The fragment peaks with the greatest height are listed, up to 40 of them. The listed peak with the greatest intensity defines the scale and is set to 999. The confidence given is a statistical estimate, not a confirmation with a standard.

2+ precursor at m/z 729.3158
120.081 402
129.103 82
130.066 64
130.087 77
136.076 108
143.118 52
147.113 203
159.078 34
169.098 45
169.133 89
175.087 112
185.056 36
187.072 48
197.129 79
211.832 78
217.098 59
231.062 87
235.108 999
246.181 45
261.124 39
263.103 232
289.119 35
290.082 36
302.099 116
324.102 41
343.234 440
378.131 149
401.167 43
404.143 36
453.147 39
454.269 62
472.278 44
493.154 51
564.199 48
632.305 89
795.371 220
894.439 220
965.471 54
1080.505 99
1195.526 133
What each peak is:
  147.113 y1
  246.181 y2
  343.234 y3
  472.278 y4
  632.305 y5
  795.371 y6
  894.439 y7
  965.471 y8
  1080.505 y9
  1195.526 y10
  263.103 b2
  378.131 b3
  493.154 b4
  564.199 b5
  129.103 y1-H2O
  130.087 y1-NH3
  454.269 y4-H2O
  235.108 a2
  159.078 internal DA-CO
  169.133 internal PV-CO
  187.072 internal DA
  197.129 internal PV
  231.062 internal DD
  290.082 internal C(cam)E
  302.099 internal DDA
  324.102 internal YC(cam)
  401.167 internal DDAV
  453.147 internal YC(cam)E
  120.081 imm. F
  136.076 imm. Y
Best hit: DFDDAVYC(cam)EPVK
Estimated probability: 0.99
Modified residues: carbamidomethylation on C8 | Molecular formula: C64H92N14O23S | Monoisotopic mass: 1456.6180 Da | Share of listed intensity explained: 89%

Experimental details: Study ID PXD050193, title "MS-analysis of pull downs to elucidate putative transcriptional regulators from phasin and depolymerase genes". Organism(s): Cupriavidus necator H16. Experimental condition: strain: Re2058/pCB113 (derived from H16); material: promoter pull-down eluate from crude protein extract; medium: mineral salts medium with canola oil and urea; treatment: promoter DNA pull-down. Protein cleavage by trypsin. The experiment used Q Exactive HF as its mass spectrometer. Fragments with a clear isotope pattern were recalculated as singly charged ions.